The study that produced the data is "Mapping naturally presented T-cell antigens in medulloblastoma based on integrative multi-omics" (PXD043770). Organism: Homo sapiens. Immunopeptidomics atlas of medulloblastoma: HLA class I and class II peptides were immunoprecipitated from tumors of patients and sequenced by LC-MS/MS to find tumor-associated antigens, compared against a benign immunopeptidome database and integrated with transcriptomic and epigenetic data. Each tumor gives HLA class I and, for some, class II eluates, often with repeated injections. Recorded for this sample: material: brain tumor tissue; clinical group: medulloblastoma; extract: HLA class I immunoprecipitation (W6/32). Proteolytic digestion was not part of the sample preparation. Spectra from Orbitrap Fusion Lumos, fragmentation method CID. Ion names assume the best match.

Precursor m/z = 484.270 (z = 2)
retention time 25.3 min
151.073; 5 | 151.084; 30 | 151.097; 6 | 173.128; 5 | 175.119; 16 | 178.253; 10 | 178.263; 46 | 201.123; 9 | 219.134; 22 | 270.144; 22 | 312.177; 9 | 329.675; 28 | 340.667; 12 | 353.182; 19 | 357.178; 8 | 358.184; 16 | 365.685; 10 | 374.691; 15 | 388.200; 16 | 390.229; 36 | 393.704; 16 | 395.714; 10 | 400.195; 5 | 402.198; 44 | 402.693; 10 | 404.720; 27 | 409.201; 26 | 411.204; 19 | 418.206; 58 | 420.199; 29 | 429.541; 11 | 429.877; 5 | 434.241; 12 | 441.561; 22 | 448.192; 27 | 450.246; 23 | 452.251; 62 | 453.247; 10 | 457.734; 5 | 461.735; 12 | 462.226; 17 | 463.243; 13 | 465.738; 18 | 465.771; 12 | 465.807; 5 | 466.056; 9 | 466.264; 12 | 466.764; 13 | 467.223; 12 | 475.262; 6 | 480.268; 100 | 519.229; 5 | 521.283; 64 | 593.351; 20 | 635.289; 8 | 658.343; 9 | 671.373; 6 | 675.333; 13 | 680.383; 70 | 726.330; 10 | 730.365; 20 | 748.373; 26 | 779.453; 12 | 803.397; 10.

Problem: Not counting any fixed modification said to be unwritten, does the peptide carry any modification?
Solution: Negative.

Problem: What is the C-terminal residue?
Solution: R = arginine.

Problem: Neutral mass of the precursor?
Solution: Applying (m/z − 1.00728) × 2 yields 966.525 Da.

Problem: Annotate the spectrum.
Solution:
175.12  y1
270.14  b3-H2O
312.18  y2
357.18  b4-H2O
390.23  y7++
463.24  y4-NH3
475.26  precursor-H2O++
480.27  y4
593.35  y5
680.38  y6
779.45  y7

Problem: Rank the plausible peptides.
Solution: STVSLPAHR (confidence 99%)

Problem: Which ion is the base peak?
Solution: m/z 480.268: y4, the last 4 residues (PAHR), charge 1+.

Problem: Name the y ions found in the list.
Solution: y1, y2, y4, y5, y6 and y7.

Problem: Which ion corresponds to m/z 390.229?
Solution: Ion y7++ is the peak at m/z 390.229: the last 7 residues (VSLPAHR), charge 2+.